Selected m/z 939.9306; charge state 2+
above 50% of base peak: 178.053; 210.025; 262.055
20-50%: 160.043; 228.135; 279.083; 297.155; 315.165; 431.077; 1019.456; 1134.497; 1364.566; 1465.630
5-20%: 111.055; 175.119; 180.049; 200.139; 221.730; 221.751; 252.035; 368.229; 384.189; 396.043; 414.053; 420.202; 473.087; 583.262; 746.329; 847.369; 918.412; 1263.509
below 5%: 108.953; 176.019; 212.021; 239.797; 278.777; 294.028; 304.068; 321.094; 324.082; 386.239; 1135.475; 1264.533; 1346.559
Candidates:
* LNSVTTEDTATYYC(pam)AR (75%)
Fragment matches: 175.119: y1, 200.139: a2, 228.135: b2, 297.155: b3-H2O, 315.165: b3, 420.202: y3, 583.262: y4, 746.329: y5, 847.369: y6, 918.412: y7, 1019.456: y8, 1134.497: y9, 1263.509: y10, 1346.559: y11-H2O, 1364.566: y11, 1465.630: y12

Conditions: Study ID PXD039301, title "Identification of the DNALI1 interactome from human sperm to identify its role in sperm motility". The analysed material came from Homo sapiens. Conditions of this sample: material: sperm; treatment: anti-DNALI1 immunoprecipitation; extract: immunoprecipitate, in-gel digest. The digestion used trypsin. MS instrument: Orbitrap Fusion. The peak lists were processed by MaxQuant, which moves fragments of known charge to their 1+ m/z.